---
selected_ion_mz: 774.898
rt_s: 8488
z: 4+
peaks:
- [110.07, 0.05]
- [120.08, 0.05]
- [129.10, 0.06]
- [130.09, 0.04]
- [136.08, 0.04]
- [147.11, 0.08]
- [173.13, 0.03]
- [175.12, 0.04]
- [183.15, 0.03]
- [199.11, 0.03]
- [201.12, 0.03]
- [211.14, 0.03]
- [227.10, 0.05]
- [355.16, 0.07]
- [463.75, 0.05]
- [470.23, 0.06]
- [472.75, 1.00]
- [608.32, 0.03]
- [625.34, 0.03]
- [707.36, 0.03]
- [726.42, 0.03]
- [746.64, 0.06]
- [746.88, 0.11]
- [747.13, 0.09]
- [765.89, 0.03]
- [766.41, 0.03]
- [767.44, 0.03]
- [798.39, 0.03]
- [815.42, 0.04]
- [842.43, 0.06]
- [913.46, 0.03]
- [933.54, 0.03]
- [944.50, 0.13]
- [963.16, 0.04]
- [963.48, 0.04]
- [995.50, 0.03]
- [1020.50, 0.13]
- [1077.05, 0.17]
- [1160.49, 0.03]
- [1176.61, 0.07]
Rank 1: IPEQSVLLLHAC[Carbamidomethyl]AHNPTGVDPRPEQW[Trp->Kynurenin]K (prob. 35%); else none of these (prob. 65%)
Fragment assignments: 147.11 y1, 944.50 y7, 472.75 y7++, 707.36 y12++, 211.14 b2, 767.44 b7, 842.43 b15++, 1077.05 b20++, 129.10 y1-H2O, 130.09 y1-NH3, 463.75 y7-H2O++, 183.15 a2, 199.11 internal-PT, 227.10 internal-PE, 355.16 internal-PEQ, 470.23 internal-PTGVD, 608.32 internal-PRPEQ, 798.39 internal-PRPEQW[Trp->Kynurenin], 110.07 imm. H

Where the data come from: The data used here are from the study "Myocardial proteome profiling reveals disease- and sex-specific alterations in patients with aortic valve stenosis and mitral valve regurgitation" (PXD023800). Taxonomy: Homo sapiens. Sample conditions: run type: pooled QC; method: Q Exactive HF-X, label-free data-dependent acquisition, unfractionated. The protease used was trypsin. Dissociation method: HCD.